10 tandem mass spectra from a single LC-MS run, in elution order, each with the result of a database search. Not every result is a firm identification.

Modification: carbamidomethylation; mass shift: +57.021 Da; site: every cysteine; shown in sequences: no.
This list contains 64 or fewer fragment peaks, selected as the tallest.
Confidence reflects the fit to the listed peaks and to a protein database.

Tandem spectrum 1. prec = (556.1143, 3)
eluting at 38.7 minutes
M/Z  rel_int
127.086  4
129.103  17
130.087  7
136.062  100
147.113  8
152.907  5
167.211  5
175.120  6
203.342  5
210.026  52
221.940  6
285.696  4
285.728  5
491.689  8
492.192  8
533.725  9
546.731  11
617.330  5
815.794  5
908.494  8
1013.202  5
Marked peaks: nothing assigned
Leading candidate: no confident match

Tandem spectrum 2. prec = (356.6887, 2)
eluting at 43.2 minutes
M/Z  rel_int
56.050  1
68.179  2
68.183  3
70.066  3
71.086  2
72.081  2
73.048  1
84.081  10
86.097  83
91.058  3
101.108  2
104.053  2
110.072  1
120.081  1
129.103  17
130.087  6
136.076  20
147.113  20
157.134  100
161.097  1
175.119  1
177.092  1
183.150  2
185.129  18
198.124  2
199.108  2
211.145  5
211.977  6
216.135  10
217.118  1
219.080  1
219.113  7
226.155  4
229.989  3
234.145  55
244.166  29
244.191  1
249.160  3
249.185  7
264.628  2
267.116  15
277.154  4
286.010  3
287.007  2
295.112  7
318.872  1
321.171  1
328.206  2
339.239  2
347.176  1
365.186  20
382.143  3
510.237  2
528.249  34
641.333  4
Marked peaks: nothing assigned
Leading candidate: none found

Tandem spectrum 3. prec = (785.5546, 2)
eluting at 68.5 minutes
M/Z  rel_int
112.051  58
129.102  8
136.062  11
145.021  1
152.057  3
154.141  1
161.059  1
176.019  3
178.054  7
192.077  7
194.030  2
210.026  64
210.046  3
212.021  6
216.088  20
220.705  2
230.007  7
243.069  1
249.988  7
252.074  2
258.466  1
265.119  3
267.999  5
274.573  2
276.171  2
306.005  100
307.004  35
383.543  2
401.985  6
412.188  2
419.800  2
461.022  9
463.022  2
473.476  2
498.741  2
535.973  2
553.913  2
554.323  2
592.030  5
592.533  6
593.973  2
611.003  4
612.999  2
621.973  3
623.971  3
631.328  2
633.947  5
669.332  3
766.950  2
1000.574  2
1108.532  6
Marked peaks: nothing assigned
Leading candidate: unknown

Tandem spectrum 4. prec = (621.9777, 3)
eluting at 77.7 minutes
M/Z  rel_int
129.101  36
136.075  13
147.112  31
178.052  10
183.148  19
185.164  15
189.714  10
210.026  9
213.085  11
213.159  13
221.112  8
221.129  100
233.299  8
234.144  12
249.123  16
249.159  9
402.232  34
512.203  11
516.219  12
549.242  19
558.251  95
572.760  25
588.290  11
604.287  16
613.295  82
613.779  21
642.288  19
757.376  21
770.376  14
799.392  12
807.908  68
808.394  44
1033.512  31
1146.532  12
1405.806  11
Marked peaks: nothing assigned
Leading candidate: no reliable match

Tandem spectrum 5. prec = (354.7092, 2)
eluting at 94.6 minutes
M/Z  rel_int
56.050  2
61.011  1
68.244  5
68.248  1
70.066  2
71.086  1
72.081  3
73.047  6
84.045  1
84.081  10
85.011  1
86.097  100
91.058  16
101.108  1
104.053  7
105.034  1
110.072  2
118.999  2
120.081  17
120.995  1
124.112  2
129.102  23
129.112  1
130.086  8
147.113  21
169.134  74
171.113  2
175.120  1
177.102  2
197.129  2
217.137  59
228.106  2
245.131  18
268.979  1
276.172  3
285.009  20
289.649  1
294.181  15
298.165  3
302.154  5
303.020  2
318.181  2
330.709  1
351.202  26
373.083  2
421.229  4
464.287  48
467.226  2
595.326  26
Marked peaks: nothing assigned
Leading candidate: unassigned

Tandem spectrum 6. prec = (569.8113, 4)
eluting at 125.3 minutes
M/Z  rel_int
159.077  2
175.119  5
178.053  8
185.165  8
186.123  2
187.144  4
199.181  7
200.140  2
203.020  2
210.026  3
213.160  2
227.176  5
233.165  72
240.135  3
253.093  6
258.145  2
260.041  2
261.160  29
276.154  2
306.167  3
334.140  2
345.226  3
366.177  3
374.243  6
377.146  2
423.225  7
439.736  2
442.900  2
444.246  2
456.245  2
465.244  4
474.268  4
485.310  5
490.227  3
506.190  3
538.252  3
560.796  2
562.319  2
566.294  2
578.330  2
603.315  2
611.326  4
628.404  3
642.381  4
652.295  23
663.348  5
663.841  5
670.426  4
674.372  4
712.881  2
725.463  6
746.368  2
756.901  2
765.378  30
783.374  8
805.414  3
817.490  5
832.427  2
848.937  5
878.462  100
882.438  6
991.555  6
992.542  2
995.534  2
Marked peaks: nothing assigned
Leading candidate: no reliable match
Part of the spectrum fits: FILINDFEK (2+, m/z 569.81): 261.16 is b2 | 276.15 is y2 | 374.24 is b3 | 423.23 is y3 | 538.25 is y4 | 652.30 is y5 | 765.38 is y6 | 878.46 is y7

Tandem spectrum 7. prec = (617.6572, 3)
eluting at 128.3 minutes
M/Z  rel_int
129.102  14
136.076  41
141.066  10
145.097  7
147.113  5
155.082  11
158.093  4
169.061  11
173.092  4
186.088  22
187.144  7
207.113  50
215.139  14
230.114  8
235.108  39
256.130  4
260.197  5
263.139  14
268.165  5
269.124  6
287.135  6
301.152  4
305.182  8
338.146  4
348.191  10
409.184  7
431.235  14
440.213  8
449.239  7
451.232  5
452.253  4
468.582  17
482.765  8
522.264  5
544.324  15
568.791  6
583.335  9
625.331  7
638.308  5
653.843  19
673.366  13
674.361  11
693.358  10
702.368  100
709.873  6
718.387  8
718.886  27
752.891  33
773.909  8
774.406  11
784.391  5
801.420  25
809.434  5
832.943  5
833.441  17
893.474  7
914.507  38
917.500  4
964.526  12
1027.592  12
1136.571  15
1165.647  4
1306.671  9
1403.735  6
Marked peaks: 158.09 is a2 | 169.06 is b2-NH3 | 186.09 is b2 | 269.12 is b3-H2O | 287.14 is b3 | 301.15 is internal-TQA | 338.15 is internal-AEH | 409.18 is internal-AAEH | 431.24 is y3 | 449.24 is y7-NH3^2 | 451.23 is internal-AEHI | 544.32 is y4 | 673.37 is y5 | 674.36 is y11-NH3^2 | 709.87 is y12-NH3^2 | 718.39 is y12^2 | 718.89 is y12^2 iso1 | 773.91 is y13-NH3^2 | 774.41 is y13-NH3^2 iso1 | 784.39 is y6-NH3 | 801.42 is y6 | 832.94 is y14^2 | 833.44 is y14^2 iso1 | 914.51 is y7 | 1027.59 is y8
Leading candidate: ANTQAAEHILQEIRQQ picked at isotope +1 [90%]
Share of listed intensity explained: 35%
Likely co-fragmented peptide: AYITPGLGDAGDRLFGTK (3+, m/z 617.99): 147.11 is y1 | 235.11 is b2 | 305.18 is y3 | 348.19 is b3 | 452.25 is y4 | 964.53 is y9 | 1136.57 is y11 | 1306.67 is y13 | 1403.74 is y14

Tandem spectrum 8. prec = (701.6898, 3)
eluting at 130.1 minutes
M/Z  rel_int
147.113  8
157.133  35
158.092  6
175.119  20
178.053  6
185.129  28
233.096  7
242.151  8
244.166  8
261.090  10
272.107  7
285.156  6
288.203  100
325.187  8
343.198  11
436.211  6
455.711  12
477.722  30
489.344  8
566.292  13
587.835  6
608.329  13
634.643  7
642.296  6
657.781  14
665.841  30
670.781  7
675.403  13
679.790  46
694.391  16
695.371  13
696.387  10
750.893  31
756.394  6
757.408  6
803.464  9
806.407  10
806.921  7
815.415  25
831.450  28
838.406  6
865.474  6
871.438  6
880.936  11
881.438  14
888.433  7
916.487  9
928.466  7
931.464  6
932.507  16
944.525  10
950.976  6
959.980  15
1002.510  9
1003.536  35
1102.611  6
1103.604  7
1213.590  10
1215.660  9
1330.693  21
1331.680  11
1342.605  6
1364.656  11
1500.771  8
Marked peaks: nothing assigned
Leading candidate: no peptide assigned

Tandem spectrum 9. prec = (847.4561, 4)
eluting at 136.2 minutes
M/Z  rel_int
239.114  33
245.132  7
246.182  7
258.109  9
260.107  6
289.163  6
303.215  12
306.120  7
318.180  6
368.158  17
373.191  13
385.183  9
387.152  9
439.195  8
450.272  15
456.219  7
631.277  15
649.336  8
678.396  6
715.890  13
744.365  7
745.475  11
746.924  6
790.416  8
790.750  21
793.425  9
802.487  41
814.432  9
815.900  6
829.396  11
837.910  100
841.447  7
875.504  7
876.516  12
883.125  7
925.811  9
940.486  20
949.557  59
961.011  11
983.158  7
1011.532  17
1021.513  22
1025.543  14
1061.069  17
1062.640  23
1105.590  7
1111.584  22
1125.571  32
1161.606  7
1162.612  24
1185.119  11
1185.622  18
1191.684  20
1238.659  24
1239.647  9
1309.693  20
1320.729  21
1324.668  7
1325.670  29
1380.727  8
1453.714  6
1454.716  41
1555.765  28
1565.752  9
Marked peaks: nothing assigned
Leading candidate: no confident match
Part of the spectrum fits: IMQEEIFGPVVGFVK (2+, m/z 846.96): 245.13 is b2 | 246.18 is y2 | 373.19 is b3 | 450.27 is y4 | 631.28 is b5 | 744.37 is b6 | 802.49 is y8 | 949.56 is y9 | 1062.64 is y10 | 1191.68 is y11

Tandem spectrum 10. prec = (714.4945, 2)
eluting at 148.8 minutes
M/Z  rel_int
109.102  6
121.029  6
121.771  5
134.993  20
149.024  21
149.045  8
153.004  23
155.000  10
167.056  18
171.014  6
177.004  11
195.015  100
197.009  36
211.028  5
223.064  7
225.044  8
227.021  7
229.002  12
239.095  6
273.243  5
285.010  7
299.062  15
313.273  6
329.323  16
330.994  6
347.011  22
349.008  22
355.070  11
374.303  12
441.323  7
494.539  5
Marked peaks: nothing assigned
Leading candidate: not identified

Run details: organism=Staphylococcus aureus. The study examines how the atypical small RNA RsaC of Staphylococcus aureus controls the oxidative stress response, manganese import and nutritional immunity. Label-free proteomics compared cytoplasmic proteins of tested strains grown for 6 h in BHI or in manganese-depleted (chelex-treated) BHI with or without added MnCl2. Experimental condition: material: cytoplasmic proteins; method: label-free nanoLC-MS/MS. Proteins were digested with trypsin.